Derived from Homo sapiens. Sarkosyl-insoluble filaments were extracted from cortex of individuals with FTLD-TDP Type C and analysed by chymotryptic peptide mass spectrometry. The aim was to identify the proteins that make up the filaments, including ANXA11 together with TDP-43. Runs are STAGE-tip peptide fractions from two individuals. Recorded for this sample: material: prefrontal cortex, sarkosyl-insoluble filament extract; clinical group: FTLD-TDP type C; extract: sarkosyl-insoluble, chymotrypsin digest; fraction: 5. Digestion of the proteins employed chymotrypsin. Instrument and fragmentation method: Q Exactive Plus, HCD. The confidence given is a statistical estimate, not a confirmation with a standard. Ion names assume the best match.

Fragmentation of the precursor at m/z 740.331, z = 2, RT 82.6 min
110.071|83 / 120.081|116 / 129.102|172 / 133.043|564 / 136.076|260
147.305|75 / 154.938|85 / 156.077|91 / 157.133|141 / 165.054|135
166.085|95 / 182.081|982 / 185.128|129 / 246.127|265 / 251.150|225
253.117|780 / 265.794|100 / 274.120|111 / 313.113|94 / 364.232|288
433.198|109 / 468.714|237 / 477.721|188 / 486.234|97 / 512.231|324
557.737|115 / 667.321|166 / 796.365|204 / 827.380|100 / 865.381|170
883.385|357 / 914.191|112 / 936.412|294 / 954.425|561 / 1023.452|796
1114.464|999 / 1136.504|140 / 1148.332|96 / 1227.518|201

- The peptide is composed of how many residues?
  Number of residues: 13.

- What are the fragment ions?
  y1	182.08
y2	253.12
b2	251.15
b3	364.23
b6	667.32
b7	796.37
b9	954.43
b9(2+)	477.72
b10	1114.46
b10(2+)	557.74
b8-H2O	865.38
b8-H2O(2+)	433.20
b9-H2O(2+)	468.71
internal-IA-CO	157.13
internal-IA	185.13
internal-C(cam)I-CO	246.13
internal-C(cam)I	274.12
imm. H	110.07
imm. C(cam)	133.04
imm. Y	136.08

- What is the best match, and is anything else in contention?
  IHLMGDESAC(cam)IAY
Match confidence: very strong, 99%

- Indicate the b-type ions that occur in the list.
  b2, b3, b6, b7, b9 and b10.

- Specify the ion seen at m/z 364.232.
  The annotation at m/z 364.232 is b3, which stands for the first 3 residues (IHL), charge 1+.